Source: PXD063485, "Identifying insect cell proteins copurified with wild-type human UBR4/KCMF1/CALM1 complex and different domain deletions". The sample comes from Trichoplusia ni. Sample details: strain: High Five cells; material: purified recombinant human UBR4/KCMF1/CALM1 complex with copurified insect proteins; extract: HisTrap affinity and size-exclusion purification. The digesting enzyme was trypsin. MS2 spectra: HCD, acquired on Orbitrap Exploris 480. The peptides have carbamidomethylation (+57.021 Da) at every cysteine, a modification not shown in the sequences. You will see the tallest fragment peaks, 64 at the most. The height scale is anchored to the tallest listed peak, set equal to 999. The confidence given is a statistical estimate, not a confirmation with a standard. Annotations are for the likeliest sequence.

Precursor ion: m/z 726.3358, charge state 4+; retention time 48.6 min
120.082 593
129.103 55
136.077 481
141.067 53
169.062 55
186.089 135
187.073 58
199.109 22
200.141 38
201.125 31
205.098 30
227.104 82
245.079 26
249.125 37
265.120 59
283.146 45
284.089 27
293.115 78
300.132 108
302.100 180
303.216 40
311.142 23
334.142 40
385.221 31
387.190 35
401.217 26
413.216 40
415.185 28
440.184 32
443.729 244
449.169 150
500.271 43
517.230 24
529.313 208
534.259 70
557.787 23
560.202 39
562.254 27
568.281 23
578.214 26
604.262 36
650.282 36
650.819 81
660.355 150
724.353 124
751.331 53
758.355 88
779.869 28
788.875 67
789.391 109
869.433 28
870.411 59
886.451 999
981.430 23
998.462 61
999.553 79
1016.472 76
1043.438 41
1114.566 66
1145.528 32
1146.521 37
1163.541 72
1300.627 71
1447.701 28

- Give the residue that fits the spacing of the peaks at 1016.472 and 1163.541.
  Observed difference: 147.069. Matching residue: phenylalanine (F). Residue mass: 147.068.

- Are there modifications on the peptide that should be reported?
  No, none.

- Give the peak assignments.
  y2 303.22, y4 529.31, y5 660.36, y6 789.39, y7 886.45, y7^2+ 443.73, y8^2+ 500.27, y9 1114.57, y9^2+ 557.79, y11 1300.63, y11^2+ 650.82, y12 1447.70, y12^2+ 724.35, y13^2+ 788.88, y14^2+ 870.41, b2 186.09, b3 300.13, b4 413.22, b10 1016.47, b11 1163.54, y1-H2O 129.10, y7-NH3 869.43, y13-H2O^2+ 779.87, b2-NH3 169.06, b10-H2O 998.46, b11-H2O 1145.53, b11-NH3 1146.52, a4 385.22, internal GE 187.07, internal PE-CO 199.11, internal FG 205.10, internal PE 227.10, internal ED 245.08, internal YE-CO 265.12, internal FY-CO 283.15, internal GED-H2O 284.09, internal YE 293.12, internal GED 302.10, internal FY 311.14, internal EFG 334.14, internal GEDI 415.19, internal FYE 440.18, internal FGED 449.17, immonium F 120.08, immonium Y 136.08

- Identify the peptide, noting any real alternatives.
  1. ANNITKDDGSFYEFGEDIPEMPERK - 0.99

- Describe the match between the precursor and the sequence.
  The calculated m/z equals 726.3355; accordingly, the error equals +0.5 ppm.